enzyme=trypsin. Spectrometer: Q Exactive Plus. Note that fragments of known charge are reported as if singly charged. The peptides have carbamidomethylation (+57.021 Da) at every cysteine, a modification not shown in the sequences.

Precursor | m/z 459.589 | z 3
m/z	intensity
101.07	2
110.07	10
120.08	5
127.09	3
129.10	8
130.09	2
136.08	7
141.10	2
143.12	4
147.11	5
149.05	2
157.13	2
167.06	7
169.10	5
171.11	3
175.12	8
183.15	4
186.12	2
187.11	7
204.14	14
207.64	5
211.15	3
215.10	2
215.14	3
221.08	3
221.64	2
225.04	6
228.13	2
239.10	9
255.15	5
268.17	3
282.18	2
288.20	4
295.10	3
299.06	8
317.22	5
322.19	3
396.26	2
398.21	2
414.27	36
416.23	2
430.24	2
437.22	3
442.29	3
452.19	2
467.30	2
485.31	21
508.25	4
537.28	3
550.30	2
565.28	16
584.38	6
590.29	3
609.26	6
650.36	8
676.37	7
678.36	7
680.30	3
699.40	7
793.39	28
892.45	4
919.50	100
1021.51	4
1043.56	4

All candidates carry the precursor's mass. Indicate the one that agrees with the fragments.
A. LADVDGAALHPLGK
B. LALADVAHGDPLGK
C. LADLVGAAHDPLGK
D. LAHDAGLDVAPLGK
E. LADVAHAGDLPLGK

Best fit: D

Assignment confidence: firm, 99%
Peak identities:
147.11 → y1
204.14 → y2
317.22 → y3
414.27 → y4
207.64 → y4^2+
485.31 → y5
584.38 → y6
699.40 → y7
398.21 → y12^3+
322.19 → b3
437.22 → b4
508.25 → b5
565.28 → b6
678.36 → b7
793.39 → b8
892.45 → b9
129.10 → y1-H2O
130.09 → y1-NH3
186.12 → y2-H2O
187.11 → y2-NH3
396.26 → y4-H2O
157.13 → a2
537.28 → a6
650.36 → a7
141.10 → AP-CO internal
143.12 → GL-CO internal
169.10 → AP internal
171.11 → GL internal
183.15 → PL-CO internal
211.15 → PL internal
215.10 → DV internal
268.17 → VAP internal
282.18 → APL internal
110.07 → immonium H